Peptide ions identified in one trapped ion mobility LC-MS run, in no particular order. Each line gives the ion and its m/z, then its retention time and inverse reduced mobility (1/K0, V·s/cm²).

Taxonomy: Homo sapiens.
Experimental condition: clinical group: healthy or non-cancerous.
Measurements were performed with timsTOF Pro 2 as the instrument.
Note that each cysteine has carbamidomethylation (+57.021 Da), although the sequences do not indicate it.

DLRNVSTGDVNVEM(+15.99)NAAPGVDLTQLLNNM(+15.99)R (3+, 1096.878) RT 72.7 min; 1/K0 = 1.067
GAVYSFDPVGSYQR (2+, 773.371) RT 54.4 min; 1/K0 = 1.012
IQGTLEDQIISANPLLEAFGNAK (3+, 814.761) RT 84.1 min; 1/K0 = 0.948
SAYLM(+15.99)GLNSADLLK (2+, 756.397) RT 65.1 min; 1/K0 = 1.014
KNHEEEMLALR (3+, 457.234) RT 24.7 min; 1/K0 = 0.775
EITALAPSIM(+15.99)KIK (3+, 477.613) RT 41.3 min; 1/K0 = 0.842
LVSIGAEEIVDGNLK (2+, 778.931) RT 59.4 min; 1/K0 = 1.014